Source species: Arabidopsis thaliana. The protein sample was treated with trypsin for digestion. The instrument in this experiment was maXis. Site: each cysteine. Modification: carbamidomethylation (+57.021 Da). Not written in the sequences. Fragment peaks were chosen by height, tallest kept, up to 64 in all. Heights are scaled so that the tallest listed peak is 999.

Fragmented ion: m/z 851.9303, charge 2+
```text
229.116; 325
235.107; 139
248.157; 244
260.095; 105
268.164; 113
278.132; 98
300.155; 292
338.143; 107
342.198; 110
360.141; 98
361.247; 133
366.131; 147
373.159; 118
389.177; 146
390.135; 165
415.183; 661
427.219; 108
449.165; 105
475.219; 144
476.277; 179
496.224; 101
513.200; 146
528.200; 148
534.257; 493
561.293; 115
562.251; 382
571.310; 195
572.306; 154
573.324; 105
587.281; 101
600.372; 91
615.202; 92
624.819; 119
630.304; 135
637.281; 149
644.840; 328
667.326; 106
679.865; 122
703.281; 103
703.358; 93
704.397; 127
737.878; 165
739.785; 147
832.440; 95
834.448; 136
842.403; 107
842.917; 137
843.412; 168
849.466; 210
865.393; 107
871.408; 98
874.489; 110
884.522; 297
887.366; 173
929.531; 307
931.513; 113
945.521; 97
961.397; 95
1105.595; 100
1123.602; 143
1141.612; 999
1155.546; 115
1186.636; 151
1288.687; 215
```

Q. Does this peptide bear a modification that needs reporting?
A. Modifications to report: none.

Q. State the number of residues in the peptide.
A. The peptide has 15 residues.

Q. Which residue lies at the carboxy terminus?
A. The residue is lysine (K).

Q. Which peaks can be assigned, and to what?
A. y2 (248.157); y3 (361.247); y4 (476.277); y8 (929.531); y10 (1141.612); y10^2 (571.310); y11 (1288.687); y11^2 (644.840); y13^2 (737.878); b2 (229.116); b3 (300.155); b4 (415.183); b5 (562.251); y10-H2O (1123.602); a5 (534.257); parent-H2O^2 (842.917); parent-NH3^2 (843.412)

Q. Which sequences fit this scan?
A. DLADFPDPDKIDLTK (prob. 0.99)

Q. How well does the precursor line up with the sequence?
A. That is an error of 0.0 ppm, since the calculated m/z is 851.9303.

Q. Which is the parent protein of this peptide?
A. Conserved oligomeric Golgi complex subunit 5 (COG5, Q9C9V9), residues 182 to 196; it is shared, with other genes numbering 1.

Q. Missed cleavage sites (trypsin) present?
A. The chain stayed uncut after K10, which makes 1.